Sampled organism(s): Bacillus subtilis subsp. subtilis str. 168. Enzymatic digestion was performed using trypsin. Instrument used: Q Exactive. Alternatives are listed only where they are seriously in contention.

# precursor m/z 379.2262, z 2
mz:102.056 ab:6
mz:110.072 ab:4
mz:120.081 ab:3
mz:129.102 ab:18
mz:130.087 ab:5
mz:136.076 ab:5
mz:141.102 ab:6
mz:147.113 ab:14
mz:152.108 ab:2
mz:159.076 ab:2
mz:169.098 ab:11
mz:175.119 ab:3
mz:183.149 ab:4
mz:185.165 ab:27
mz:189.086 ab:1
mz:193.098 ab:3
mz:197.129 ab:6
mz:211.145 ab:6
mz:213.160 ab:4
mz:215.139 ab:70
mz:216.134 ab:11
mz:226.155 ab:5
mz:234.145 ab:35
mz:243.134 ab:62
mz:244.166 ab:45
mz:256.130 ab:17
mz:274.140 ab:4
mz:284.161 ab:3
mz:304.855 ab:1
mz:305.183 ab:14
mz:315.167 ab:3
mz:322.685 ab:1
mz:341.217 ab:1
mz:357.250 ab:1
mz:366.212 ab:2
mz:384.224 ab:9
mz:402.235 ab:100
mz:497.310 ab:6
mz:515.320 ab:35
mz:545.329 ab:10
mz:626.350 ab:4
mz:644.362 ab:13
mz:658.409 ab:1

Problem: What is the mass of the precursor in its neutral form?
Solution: The neutral mass is 756.438 Da, from (m/z − 1.00728) × 2.

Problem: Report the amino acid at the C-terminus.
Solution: Lysine, symbol K.

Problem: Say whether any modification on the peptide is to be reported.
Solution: Negative.

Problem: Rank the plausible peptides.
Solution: LEIPASK - probable

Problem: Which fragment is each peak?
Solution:
E immonium 102.056
y1-H2O 129.102
y1-NH3 130.087
internal PA-CO 141.102
y1 147.113
internal AS 159.076
internal PA 169.098
internal IP-CO 183.149
internal IP 211.145
a2 215.139
y2-H2O 216.134
y2 234.145
b2 243.134
internal PAS 256.130
y3 305.183
y6++ 322.685
y4-H2O 384.224
y4 402.235
y5-H2O 497.310
y5 515.320
y6-H2O 626.350
y6 644.362